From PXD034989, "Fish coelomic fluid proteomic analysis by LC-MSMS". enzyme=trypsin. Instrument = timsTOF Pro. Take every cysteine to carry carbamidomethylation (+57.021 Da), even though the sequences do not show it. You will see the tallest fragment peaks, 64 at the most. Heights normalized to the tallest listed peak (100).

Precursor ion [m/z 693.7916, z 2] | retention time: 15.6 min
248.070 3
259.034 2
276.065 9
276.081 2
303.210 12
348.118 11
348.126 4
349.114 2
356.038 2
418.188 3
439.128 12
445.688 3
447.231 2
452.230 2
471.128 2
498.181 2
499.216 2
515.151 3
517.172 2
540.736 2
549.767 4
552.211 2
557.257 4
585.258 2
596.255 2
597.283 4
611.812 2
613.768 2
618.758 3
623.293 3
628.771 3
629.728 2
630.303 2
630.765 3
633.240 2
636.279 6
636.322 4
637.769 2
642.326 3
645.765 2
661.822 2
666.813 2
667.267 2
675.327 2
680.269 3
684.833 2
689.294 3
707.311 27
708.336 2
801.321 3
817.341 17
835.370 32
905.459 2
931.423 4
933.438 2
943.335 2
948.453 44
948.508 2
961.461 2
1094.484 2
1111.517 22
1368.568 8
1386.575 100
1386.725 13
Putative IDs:
1. DCYLQECDKR [0.70]
2. DCYIQECDKR [0.25]
I/L variants: identical fragment masses.
Matched peaks, taking the likeliest candidate: 248.070 (a2) | 276.065 (b2) | 303.210 (y2) | 418.188 (y6(2+)) | 439.128 (b3) | 552.211 (b4) | 636.279 (y9(2+)) | 680.269 (b5) | 707.311 (y5) | 835.370 (y6) | 931.423 (y7-NH3) | 948.453 (y7) | 1094.484 (y8-NH3) | 1111.517 (y8) | 1386.575 (p)